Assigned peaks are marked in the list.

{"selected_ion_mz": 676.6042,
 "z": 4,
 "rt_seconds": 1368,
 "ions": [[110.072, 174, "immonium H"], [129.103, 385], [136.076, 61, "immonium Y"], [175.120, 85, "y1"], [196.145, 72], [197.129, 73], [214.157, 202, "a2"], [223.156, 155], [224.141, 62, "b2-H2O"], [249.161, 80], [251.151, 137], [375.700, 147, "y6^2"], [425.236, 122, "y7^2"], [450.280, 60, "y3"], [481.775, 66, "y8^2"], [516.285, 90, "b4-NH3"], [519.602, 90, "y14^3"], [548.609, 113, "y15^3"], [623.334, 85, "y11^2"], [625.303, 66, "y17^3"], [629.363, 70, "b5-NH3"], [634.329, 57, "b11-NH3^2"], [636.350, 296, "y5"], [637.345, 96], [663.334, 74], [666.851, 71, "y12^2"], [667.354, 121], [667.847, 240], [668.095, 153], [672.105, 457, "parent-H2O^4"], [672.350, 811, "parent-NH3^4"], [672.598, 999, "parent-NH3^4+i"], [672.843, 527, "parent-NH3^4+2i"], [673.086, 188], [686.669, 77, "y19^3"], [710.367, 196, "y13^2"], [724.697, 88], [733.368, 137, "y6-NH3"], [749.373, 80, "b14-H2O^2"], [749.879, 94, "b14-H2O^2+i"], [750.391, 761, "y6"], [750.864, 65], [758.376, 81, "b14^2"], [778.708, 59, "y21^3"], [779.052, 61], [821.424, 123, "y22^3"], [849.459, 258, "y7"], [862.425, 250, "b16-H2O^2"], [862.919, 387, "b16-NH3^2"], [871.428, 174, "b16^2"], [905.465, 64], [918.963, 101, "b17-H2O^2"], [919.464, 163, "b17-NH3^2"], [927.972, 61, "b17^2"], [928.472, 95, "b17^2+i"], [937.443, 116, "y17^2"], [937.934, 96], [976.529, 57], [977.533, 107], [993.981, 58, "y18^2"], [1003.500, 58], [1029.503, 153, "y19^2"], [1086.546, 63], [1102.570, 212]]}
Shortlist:
1. QIKYIAIDDSHSSGPELVNGEKFR | 99%
Mods: none; Monoisotopic mass: 2702.3664 Da; Precursor mass error: +7.9 ppm; Share of listed intensity explained: 75%; Cleavages seen: 17 of 23; From protein: Aldehyde ferredoxin oxidoreductase (DEACI_1412, A0A8S0WN67); Residues: 195-218; Neutral mass: 2702.388 Da

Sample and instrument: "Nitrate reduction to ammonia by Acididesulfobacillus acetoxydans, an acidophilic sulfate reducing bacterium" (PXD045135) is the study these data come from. Taxon: Acididesulfobacillus acetoxydans. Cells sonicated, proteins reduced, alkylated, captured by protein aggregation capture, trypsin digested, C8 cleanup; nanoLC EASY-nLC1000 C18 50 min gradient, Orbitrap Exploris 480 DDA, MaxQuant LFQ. Proteins were cut into peptides with trypsin. Acquisition: HCD on Orbitrap Exploris 480.